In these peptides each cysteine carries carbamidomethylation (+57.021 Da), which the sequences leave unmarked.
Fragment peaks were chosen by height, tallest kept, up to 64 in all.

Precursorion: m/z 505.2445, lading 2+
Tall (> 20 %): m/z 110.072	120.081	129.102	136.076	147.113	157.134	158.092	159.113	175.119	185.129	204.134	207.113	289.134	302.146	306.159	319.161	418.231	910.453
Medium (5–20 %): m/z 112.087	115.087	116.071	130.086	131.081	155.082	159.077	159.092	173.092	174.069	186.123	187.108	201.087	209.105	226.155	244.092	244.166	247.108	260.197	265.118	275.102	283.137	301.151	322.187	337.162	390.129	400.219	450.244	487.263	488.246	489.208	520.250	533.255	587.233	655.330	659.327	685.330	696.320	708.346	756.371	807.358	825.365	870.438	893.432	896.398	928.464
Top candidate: LAEYDVN(deam)GK - 99%
Molecular formula: C44H68N10O17; Calculated mass: 1008.4764 Da; Share of listed intensity explained: 35%; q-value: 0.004; Measured neutral mass: 1008.474 Da
Assigned peaks:
y1 147.113
y2 204.134
y3 319.161
y4 418.231
y5 533.255
y6 696.320
y7 825.365
y8 896.398
b2 185.129
y1-H2O 129.102
y1-NH3 130.086
y2-H2O 186.123
y2-NH3 187.108
y3-H2O 301.151
y4-H2O 400.219
y7-H2O 807.358
a2 157.134
immonium Y 136.076

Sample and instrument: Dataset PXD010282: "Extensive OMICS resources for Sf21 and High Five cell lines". The study's record names Spodoptera frugiperda and Trichoplusia ni. Sample conditions: strain: Sf21; material: cells; extract: tryptic peptides, high pH reversed-phase prefractionated; method: MaxQuant Andromeda peak list, HCD FTMS. Protease for the digest: trypsin. The software merged each recognised isotope cluster into one peak at charge 1.